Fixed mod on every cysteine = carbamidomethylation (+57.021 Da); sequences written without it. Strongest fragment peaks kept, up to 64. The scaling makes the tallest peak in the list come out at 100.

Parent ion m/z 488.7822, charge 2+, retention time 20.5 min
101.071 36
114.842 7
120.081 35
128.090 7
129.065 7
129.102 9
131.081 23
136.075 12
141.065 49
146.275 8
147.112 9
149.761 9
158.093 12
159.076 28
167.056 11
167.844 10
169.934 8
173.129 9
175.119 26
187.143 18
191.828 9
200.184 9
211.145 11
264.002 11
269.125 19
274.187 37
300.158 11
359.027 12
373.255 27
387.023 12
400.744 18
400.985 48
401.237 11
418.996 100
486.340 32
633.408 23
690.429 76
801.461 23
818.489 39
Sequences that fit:
  GTQGFLVVR, 99%
Modified residues: none
Molecular formula: C44H73N13O12
Intensity explained: 58%
Bond coverage: 7 of 8
Residues the ladder does not order: G1-T2
Assigned peaks:
- 101.071: imm Q
- 120.081: imm F
- 131.081: a2+
- 141.065: b2-H2O+
- 158.093: y1-NH3+
- 159.076: b2+
- 175.119: y1+
- 269.125: b3-H2O+
- 274.187: y2+
- 373.255: y3+
- 401.237: y7-NH3++
- 486.340: y4+
- 633.408: y5+
- 690.429: y6+
- 801.461: y7-NH3+
- 818.489: y7+

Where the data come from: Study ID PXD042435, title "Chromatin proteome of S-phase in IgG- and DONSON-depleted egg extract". The sample was taken from Xenopus laevis. Sample conditions: material: egg extract replicating chromatin; fraction: band 06. Protease for the digest: trypsin. The data come from Orbitrap Fusion Lumos.